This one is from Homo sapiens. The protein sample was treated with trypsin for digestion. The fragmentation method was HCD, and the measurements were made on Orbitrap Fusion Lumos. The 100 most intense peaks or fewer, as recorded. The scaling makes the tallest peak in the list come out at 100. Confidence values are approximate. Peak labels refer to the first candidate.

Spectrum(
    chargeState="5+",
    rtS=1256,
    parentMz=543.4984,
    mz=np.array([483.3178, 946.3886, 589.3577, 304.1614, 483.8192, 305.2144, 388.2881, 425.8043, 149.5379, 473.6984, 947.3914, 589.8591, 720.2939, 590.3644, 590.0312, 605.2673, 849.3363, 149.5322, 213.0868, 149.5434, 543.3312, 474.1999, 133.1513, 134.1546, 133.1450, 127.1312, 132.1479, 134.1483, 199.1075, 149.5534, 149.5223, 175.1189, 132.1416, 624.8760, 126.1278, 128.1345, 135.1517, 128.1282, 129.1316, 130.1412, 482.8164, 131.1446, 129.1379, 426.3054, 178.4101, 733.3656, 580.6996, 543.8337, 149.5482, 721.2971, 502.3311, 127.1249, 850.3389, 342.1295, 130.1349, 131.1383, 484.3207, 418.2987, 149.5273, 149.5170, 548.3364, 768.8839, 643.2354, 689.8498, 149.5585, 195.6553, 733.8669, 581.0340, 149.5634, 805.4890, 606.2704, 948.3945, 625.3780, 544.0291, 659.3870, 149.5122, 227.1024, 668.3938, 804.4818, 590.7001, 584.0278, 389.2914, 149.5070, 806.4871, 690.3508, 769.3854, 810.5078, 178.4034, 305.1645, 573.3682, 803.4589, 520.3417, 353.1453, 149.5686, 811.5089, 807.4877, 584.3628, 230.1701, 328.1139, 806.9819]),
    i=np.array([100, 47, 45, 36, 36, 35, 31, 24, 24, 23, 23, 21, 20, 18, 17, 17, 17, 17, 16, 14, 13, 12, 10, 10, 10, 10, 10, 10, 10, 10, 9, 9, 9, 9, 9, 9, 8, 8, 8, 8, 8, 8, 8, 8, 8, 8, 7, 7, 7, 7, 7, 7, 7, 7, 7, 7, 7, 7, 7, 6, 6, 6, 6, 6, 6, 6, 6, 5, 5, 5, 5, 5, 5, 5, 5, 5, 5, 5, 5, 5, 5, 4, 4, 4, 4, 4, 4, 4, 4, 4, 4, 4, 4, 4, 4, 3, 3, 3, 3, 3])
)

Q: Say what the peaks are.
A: 175.1189 y1 +R, 304.1614 y2 +E, 605.2673 y4 +WD, 720.2939 y5 +D, 849.3363 y6 +E, 946.3886 y7 +P, 473.6984 y7^2, 689.8498 y8^2 +K[+304.2071], 733.3656 y9^2 +S, 768.8839 y10^2 +A, 418.2987 b1 +[+304.2071]-I, 425.8043 b2^2 +K[+304.2071], 483.3178 b3^2 +D, 589.3577 b5^2 +PD, 624.8760 b6^2 +A, 668.3938 b7^2 +S, 590.0312 b8^3 +K[+304.2071], 659.3870 b7-H2O^2, 199.1075 int PE-CO, 213.0868 int DP, 227.1024 int PE, 328.1139 int DPD, 342.1295 int PED, 502.3311 int SK[+304.2071]-H2O, 520.3417 int SK[+304.2071], 548.3364 int K[+304.2071]D, 643.2354 int PEDWD, 803.4589 int PDASK[+304.2071], 305.2144 whole tag, 126.1278 reporter, 127.1249 reporter, 127.1312 reporter, 128.1282 reporter, 128.1345 reporter, 129.1316 reporter, 129.1379 reporter, 130.1349 reporter, 130.1412 reporter, 131.1383 reporter, 131.1446 reporter, 132.1416 reporter, 132.1479 reporter, 133.1450 reporter, 133.1513 reporter, 134.1483 reporter, 134.1546 reporter, 135.1517 reporter, 305.1645 y2 isotope, 426.3054 b2^2 isotope, 474.1999 y7^2 isotope, 483.8192 b3^2 isotope, 484.3207 b3^2 2nd isotope, 589.8591 b5^2 isotope, 590.3644 b8^3 isotope, 590.7001 b8^3 2nd isotope, 606.2704 y4 isotope, 625.3780 b6^2 isotope, 690.3508 y8^2 isotope, 721.2971 y5 isotope, 733.8669 y9^2 isotope, 769.3854 y10^2 isotope, 850.3389 y6 isotope, 947.3914 y7 isotope, 948.3945 y7 2nd isotope

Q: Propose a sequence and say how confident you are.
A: [+304.2071]-IK[+304.2071]DPDASK[+304.2071]PEDWDER (confident, 99%)

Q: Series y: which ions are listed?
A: y1, y2, y4, y5, y6, y7, y8, y9 and y10.

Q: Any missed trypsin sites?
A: 1 found, after K2.

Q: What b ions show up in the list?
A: b1, b2, b3, b5, b6, b7 and b8.